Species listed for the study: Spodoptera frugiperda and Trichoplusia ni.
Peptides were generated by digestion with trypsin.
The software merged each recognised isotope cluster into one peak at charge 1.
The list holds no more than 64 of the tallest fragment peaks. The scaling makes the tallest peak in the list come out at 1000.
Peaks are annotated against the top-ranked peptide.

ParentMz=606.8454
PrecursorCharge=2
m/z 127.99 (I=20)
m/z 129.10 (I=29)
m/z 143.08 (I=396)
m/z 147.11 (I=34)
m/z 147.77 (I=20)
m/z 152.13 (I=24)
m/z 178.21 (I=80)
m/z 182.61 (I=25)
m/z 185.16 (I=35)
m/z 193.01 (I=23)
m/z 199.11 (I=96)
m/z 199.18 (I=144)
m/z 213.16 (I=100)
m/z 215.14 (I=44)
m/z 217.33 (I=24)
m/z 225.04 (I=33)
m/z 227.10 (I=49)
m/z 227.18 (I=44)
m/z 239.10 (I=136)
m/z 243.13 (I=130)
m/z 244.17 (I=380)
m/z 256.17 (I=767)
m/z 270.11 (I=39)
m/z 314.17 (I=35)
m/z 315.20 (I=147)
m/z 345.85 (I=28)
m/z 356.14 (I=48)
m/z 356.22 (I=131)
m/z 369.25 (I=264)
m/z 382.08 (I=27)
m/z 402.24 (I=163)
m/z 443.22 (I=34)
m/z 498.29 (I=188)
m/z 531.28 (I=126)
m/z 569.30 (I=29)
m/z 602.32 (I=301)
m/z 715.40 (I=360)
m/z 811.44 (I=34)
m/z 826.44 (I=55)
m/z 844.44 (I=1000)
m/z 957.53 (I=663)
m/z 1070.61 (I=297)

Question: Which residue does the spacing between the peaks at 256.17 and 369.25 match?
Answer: Delta = 113.08; match: leucine or isoleucine (L/I) (residue mass 113.08).

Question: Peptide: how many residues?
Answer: 11 residues in total.

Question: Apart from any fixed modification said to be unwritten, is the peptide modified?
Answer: Yes, report carbamylation on the N-terminus.

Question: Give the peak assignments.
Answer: 129.10 (y1-H2O); 143.08 (b1); 147.11 (y1); 199.18 (int(LI-CO)); 215.14 (int(IE-CO)); 227.18 (int(LI)); 243.13 (int(IE)); 244.17 (y2); 256.17 (b2); 314.17 (int(ELA)); 315.20 (y3); 356.22 (int(LIE)); 369.25 (b3); 402.24 (y4); 443.22 (int(ELAE)); 498.29 (b4); 531.28 (y5); 602.32 (y6); 715.40 (y7); 811.44 (b7); 826.44 (y8-H2O); 844.44 (y8); 957.53 (y9); 1070.61 (y10)

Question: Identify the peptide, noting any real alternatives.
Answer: (+43.01)-VLIELAESAPK [0.85]

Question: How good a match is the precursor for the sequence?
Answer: +0.1 ppm, based on a calculated m/z of 606.8454.

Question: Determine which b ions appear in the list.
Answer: b1, b2, b3, b4 and b7.

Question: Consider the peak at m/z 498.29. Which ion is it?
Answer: Peak m/z 498.29 -> b4: the first 4 residues (VLIE), charge 1+.

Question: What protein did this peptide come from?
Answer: Importin-5 (LOC118262844, A0A2H1V8C6, Spodoptera frugiperda), residues 248 to 258 (not unique: other genes encoding it, 1).